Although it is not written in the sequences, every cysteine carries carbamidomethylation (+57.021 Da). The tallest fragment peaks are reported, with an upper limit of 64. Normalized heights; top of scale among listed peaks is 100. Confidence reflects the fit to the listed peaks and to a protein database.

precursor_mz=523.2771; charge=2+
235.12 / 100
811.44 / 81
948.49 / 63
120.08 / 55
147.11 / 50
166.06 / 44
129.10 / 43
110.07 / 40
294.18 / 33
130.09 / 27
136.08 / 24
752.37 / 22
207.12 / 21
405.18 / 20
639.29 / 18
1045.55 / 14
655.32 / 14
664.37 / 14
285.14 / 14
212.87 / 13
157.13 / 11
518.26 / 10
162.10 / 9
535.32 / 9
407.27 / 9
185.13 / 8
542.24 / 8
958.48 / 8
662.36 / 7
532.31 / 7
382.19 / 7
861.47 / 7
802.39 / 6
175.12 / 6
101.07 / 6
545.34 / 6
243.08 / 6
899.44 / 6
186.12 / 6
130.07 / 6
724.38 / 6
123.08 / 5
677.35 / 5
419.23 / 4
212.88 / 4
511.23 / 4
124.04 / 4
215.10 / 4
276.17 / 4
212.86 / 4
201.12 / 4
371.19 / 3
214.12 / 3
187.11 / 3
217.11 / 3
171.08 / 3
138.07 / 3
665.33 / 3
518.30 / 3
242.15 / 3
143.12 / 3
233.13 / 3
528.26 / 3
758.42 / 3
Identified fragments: 147.11 (y1), 294.18 (y2), 407.27 (y3), 535.32 (y4), 664.37 (y5), 811.44 (y6), 948.49 (y7), 235.12 (b2), 382.19 (b3), 511.23 (b4), 639.29 (b5), 752.37 (b6), 899.44 (b7), 129.10 (y1-H2O), 130.09 (y1-NH3), 276.17 (y2-H2O), 518.30 (y4-NH3), 217.11 (b2-H2O), 207.12 (a2), 724.38 (a6), 1045.55 (p), 242.15 (int QL), 285.14 (int HF), 371.19 (int EQL), 405.18 (int FEQ), 518.26 (int FEQL), 542.24 (int HFEQ), 101.07 (imm(Q)), 110.07 (imm(H)), 120.08 (imm(F))
Candidates, best first:
1. PHFEQLFK	0.99
Mods: none
Precursor error: +0.4 ppm
Intensity explained: 74%
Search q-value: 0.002
Stretches of unproven order: none

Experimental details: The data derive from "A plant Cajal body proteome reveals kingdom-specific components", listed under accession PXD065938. The sample is from Nicotiana benthamiana. Sample details: material: leaf; extract: streptavidin-enriched biotinylated proteins; treatment: biotin labelling; method: Q Exactive HF, top7; pooled peak list. The protease used was trypsin. Fragments with a clear isotope pattern were recalculated as singly charged ions.